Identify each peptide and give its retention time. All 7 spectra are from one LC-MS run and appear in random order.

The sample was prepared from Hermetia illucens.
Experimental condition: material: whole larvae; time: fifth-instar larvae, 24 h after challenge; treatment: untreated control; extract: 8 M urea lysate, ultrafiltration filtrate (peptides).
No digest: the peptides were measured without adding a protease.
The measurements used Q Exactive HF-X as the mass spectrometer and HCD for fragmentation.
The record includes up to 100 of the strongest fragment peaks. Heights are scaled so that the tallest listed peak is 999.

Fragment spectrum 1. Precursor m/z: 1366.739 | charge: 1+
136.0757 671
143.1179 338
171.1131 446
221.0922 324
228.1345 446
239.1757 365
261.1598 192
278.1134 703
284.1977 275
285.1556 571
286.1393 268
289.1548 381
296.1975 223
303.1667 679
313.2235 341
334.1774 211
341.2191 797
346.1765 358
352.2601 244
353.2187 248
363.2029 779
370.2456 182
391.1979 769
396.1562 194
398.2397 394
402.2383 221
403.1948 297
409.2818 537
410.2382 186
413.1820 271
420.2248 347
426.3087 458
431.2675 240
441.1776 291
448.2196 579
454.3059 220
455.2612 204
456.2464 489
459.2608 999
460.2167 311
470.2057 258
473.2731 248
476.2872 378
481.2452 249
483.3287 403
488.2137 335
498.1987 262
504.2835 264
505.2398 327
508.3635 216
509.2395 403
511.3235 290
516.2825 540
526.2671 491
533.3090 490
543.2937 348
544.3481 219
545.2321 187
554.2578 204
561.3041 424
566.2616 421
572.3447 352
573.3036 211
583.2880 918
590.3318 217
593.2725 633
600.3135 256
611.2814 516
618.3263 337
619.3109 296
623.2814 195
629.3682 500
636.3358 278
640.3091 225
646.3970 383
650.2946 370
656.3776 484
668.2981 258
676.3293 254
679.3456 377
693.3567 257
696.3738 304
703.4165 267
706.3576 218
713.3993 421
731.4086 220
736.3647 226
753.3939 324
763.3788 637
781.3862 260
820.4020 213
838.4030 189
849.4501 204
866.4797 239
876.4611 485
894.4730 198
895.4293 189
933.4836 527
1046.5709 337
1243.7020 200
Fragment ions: y_3 +NGL = 303.17; y_5 +GI = 473.27; y_6 +Y = 636.34; y_7 +G = 693.36; b_2 +GL = 171.11; b_3 +L = 284.20; b_4 +G = 341.22; b_5 +L = 454.31; b_6 +G = 511.32; b_8 +YG = 731.41; b_9 +Y = 894.47; y_3-H2O = 285.16; y_4-H2O = 398.24; y_7-NH3 = 676.33; b_7-H2O = 656.38; b_8-H2O = 713.40; b_9-H2O = 876.46; b_10-H2O = 933.48; b_11-H2O = 1046.57; a_2 = 143.12; a_4 = 313.22; a_5 = 426.31; a_6 = 483.33; a_8 = 703.42; a_9 = 866.48; internal GLG = 228.13; internal GYG = 278.11; internal LGY = 334.18; internal GLGY = 391.20; internal GYGY = 441.18; internal YGIN = 448.22; imm Y = 136.08
Suggested sequence: GLLGLGYGYGINGL, probability 99%
RT: 78.6 min

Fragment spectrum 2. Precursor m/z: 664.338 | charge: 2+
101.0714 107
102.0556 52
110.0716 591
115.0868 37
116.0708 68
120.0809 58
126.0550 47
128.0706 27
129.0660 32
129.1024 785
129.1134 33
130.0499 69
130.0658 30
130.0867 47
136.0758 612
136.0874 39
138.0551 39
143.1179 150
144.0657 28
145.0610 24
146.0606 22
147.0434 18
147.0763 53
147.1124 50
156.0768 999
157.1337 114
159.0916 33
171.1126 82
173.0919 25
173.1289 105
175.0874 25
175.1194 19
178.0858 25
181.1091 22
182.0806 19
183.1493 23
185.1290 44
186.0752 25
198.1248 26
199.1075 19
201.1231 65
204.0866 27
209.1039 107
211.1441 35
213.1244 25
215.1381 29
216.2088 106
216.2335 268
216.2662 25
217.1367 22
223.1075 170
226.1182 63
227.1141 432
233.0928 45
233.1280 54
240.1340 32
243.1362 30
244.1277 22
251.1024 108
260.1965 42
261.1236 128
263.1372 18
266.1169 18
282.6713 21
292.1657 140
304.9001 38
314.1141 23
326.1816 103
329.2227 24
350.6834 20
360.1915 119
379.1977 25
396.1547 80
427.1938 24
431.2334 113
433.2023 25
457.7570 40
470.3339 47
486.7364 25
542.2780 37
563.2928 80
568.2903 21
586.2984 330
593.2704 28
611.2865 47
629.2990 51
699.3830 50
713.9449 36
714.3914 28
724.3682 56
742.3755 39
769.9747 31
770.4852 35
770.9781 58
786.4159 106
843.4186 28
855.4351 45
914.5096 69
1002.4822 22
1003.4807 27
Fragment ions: y_1 +H = 156.08; y_2 +A = 227.11; y_3 +V = 326.18; y_5 +PY = 586.30; y_6 +I = 699.38; y_7 +S = 786.42; y_8 +K = 914.51; y_8++ = 457.76; b_2 +YS = 251.10; b_5 +YKS = 629.30; b_6 +I = 742.38; y_2-H2O = 209.10; b_2-H2O = 233.09; b_3-H2O = 396.15; b_5-H2O = 611.29; b_6-H2O = 724.37; b_9-H2O++ = 542.28; a_2 = 223.11; internal VA-CO = 143.12; internal VA = 171.11; internal SI-CO = 173.13; internal IP-CO = 183.15; internal SI = 201.12; internal IP = 211.14; internal PY-CO = 233.13; internal PY = 261.12; internal YV = 263.14; internal YK = 292.17; internal PYV = 360.19; internal SYK = 379.20; imm H = 110.07; imm Y = 136.08
Suggested sequence: YSYKSIPYVAH, probability 99%
RT: 36.8 min

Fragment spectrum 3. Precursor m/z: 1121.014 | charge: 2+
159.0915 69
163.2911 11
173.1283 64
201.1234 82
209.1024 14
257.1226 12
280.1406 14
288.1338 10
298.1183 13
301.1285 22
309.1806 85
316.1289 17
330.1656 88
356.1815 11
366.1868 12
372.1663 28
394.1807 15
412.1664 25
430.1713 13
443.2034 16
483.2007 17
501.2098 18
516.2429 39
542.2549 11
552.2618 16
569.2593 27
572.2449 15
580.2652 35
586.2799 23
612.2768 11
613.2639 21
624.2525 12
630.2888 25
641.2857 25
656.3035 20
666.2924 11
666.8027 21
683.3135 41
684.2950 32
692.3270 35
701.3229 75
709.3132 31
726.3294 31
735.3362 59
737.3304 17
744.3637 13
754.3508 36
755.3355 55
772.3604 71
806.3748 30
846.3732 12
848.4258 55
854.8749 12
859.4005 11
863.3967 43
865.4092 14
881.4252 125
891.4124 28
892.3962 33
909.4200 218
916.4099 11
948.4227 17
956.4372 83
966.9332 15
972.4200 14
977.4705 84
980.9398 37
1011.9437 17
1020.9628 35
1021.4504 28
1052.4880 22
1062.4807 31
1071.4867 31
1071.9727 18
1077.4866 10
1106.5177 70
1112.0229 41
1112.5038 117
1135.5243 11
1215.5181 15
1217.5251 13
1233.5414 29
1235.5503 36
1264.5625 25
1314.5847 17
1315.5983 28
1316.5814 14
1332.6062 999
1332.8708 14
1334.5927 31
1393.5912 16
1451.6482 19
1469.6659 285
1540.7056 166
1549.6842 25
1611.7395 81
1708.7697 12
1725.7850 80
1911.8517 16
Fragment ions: y_6 = 692.33; y_7 +R = 848.43; y_8 +E = 977.47; y_9 +E = 1106.52; y_10 +E = 1235.55; y_11 +P = 1332.61; y_11++ = 666.80; y_12 +H = 1469.67; y_12++ = 735.34; y_13 +A = 1540.71; y_14 +A = 1611.74; y_14++ = 806.37; y_15 +N = 1725.79; y_15++ = 863.40; y_16 +W = 1911.85; y_16++ = 956.44; y_17++ +E = 1020.96; y_18++ +L = 1077.49; b_2 +SL = 201.12; b_3 +E = 330.17; b_4 +W = 516.24; b_5 +N = 630.29; b_6 +A = 701.32; b_7 +A = 772.36; b_8 +H = 909.42; b_10 +PE = 1135.52; b_11 +E = 1264.56; b_12 +E = 1393.59; b_13 +R = 1549.68; b_15++ +PA = 859.40; b_16++ +N = 916.41; b_17++ +E = 980.94; b_18++ +Y = 1062.48; y_10-H2O = 1217.53; y_11-H2O = 1314.58; y_11-NH3 = 1315.60; y_12-H2O = 1451.65; y_12-H2O++ = 726.33; y_15-NH3 = 1708.77; y_15-NH3++ = 854.87; y_17-H2O++ = 1011.94; b_5-H2O = 612.28; b_5-NH3 = 613.26; b_6-H2O = 683.31; b_6-NH3 = 684.30; b_7-H2O = 754.35; b_7-NH3 = 755.34; b_8-H2O = 891.41; b_8-NH3 = 892.40; b_17-NH3++ = 972.42; a_2 = 173.13; a_7 = 744.36; a_8 = 881.43; precursor-H2O++ = 1112.02; precursor-NH3++ = 1112.50; internal AH = 209.10; internal NAA = 257.12; internal AAH = 280.14; internal EW-CO = 288.13; internal EW-H2O = 298.12; internal WN = 301.13; internal EW = 316.13; internal WNA = 372.17; internal NAAH = 394.18; internal EWN = 430.17; internal WNAA = 443.20; internal EWNA = 501.21; internal PEEER = 641.29; imm W = 159.09
Suggested sequence: SLEWNAAHPEEERPANEYV, probability 99%
RT: 44.9 min

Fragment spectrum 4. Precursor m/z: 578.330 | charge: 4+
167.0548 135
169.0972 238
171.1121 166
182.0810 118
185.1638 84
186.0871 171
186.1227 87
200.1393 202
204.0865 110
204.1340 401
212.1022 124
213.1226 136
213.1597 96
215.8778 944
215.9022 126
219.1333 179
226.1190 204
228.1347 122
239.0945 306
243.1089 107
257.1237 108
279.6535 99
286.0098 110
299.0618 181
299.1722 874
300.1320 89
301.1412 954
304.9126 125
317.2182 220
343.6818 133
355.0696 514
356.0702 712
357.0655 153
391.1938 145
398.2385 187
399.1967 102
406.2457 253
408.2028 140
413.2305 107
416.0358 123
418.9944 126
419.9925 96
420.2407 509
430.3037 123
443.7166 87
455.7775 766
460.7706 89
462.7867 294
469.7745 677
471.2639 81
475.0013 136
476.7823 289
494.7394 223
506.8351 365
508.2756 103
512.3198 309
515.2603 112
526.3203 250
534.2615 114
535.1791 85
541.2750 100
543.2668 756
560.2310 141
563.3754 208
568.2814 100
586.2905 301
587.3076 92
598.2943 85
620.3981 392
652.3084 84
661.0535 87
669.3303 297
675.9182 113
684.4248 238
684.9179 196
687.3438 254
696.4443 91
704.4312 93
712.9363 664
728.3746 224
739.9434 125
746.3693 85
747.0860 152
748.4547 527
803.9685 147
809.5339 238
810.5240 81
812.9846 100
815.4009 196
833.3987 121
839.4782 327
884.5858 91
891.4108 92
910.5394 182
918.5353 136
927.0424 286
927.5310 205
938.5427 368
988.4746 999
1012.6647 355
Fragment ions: y_2 +GK = 204.13; y_3 +L = 317.22; y_4 +L = 430.30; y_10 = 1012.66; y_10++ = 506.84; y_11++ +I = 563.38; y_12++ +N = 620.40; y_13++ +Q = 684.42; y_14++ +G = 712.94; y_15++ +A = 748.45; y_19++ = 927.04; y_20+++ +K = 661.05; y_23+++ +GSN = 747.09; b_6 = 515.26; b_7 +A = 586.29; b_8 +T = 687.34; b_9 +Q = 815.40; b_9++ = 408.20; b_10++ +A = 443.72; y_2-H2O = 186.12; y_13-NH3++ = 675.92; y_14-NH3++ = 704.43; y_15-NH3++ = 739.94; y_16-NH3++ = 803.97; y_19-NH3++ = 918.54; b_7-H2O = 568.28; b_8-H2O = 669.33; b_9-H2O++ = 399.20; internal GAG = 186.09; internal QAG = 257.12; internal IGAG = 299.17; internal GQN = 300.13
Suggested sequence: AGSNKGATQAGQNIGAGRKILLGK, probability 99%
RT: 25.6 min

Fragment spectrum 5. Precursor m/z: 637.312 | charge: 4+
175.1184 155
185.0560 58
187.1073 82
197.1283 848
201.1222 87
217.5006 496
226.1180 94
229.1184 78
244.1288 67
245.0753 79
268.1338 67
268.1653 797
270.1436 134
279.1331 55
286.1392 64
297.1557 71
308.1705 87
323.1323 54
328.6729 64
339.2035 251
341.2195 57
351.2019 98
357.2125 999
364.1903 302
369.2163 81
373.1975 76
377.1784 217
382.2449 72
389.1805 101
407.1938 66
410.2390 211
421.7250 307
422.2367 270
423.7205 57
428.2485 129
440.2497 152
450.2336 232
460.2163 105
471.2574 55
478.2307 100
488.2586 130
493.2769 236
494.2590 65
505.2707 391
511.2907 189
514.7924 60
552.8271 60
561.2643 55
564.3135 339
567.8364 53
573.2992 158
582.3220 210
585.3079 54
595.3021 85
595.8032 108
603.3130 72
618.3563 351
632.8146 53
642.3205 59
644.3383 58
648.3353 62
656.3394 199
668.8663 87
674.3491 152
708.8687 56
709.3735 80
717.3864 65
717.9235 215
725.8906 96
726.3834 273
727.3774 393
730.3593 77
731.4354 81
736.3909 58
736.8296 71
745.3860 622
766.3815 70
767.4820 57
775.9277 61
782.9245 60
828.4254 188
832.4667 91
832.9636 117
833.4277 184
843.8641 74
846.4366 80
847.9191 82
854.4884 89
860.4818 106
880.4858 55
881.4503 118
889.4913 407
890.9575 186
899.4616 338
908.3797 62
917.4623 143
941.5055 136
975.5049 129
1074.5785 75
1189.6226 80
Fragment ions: y_1 +R = 175.12; y_3 +SD = 377.18; y_4 +K = 505.27; y_5 +L = 618.36; y_6 +I = 731.44; y_7 +E = 860.48; y_8 +D = 975.50; y_8++ = 488.26; y_9 +V = 1074.58; y_10++ +D = 595.30; y_12++ +NL = 708.87; y_13++ +D = 766.38; y_14++ +Y = 847.92; b_12++ = 736.83; y_6-H2O++ = 357.21; y_7-NH3++ = 422.24; precursor-H2O++++ = 632.81; internal DKY = 407.19; internal KYTT = 494.26; y_10++ isotope = 595.80; y_12++ isotope = 709.37
Suggested sequence: DDKYTTKYDNLDVDEILKSDR, probability 99%
RT: 52.6 min

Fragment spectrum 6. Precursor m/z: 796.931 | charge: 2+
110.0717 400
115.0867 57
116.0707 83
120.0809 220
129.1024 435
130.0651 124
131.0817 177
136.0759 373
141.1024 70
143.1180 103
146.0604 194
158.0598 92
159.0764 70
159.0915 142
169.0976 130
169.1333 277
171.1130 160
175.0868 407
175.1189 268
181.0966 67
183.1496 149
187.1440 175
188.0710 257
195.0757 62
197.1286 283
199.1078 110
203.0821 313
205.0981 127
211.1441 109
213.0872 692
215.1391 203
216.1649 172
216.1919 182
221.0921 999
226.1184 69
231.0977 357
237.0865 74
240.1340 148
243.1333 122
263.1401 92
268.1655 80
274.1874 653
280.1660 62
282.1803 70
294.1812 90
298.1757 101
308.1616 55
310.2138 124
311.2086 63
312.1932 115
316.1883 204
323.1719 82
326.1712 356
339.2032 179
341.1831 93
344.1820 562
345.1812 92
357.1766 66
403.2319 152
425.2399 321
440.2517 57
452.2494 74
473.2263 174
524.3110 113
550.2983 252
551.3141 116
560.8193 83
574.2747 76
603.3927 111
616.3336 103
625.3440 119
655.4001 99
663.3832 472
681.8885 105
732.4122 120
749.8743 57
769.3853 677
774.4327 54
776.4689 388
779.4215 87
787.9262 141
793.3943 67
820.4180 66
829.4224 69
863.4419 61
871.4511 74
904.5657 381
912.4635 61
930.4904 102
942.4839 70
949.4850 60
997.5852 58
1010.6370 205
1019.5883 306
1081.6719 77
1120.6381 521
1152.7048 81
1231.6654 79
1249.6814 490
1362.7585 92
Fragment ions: y_1 +R = 175.12; y_2 +V = 274.19; y_3 +E = 403.23; y_4 +F = 550.30; y_5 +L = 663.38; y_6 +L = 776.47; y_7 +K = 904.57; y_8 +D = 1019.59; y_9 +T = 1120.64; y_9++ = 560.82; y_10 +E = 1249.68; y_10++ = 625.34; y_11 +L = 1362.76; y_11++ = 681.89; y_12++ +T = 732.41; b_2 +(ac)-ST = 231.10; b_3 +L = 344.18; b_4 +E = 473.23; b_5 +T = 574.27; b_8 +DKL = 930.49; y_10-H2O = 1231.67; y_10-H2O++ = 616.33; b_2-H2O = 213.09; b_3-H2O = 326.17; b_8-H2O = 912.46; a_3 = 316.19; precursor-H2O++ = 787.93; internal TL-CO = 187.14; internal TL-H2O = 197.13; internal TL = 215.14; internal LE = 243.13; imm F = 120.08
Suggested sequence: (ac)-STLETDKLLFEVR, probability 99%
RT: 68.5 min

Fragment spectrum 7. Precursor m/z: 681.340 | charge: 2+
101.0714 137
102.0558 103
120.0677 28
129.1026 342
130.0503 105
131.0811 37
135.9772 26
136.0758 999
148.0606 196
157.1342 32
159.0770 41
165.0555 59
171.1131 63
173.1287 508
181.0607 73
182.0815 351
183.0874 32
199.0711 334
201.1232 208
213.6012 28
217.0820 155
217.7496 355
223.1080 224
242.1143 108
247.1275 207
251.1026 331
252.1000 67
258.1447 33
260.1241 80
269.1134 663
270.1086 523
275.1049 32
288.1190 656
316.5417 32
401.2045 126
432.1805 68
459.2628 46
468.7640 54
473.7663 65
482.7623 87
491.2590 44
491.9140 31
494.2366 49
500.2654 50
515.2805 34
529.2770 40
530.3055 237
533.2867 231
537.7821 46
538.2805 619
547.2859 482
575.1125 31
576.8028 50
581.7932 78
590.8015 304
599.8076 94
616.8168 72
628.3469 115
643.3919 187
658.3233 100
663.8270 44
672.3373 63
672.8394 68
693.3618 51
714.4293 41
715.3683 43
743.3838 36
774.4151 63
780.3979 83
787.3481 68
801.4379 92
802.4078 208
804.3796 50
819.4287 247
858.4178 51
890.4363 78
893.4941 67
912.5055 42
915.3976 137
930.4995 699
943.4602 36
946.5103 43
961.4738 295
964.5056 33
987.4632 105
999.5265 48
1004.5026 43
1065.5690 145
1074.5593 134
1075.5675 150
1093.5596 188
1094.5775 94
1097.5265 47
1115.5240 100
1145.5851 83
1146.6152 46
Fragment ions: y_1 +Y = 182.08; y_2 +S = 269.11; y_3 +Y = 432.18; y_7 = 890.44; y_8 +A = 961.47; y_9 +I = 1074.56; y_9++ = 537.78; y_10 +A = 1145.59; y_11++ +S = 616.82; b_1 +(ac)-S = 130.05; b_2 +S = 217.08; b_3 +A = 288.12; b_4 +I = 401.20; b_6 +AR = 628.35; b_7 +S = 715.37; b_8 +S = 802.41; b_9 +K = 930.50; b_10 +Y = 1093.56; b_10++ = 547.29; b_11++ +S = 590.80; y_2-H2O = 251.10; y_8-H2O = 943.46; b_2-H2O = 199.07; b_3-H2O = 270.11; b_10-H2O++ = 538.28; b_11-H2O++ = 581.79; a_1 = 102.06; a_3 = 260.12; a_8 = 774.42; a_10 = 1065.57; precursor-H2O++ = 672.34; internal SA-CO = 131.08; internal SA = 159.08; imm Y = 136.08; precursor-H2O++ isotope = 672.84; y_9 isotope = 1075.57
Suggested sequence: (ac)-SSAIARSSKYSY, probability 99%
RT: 30.1 min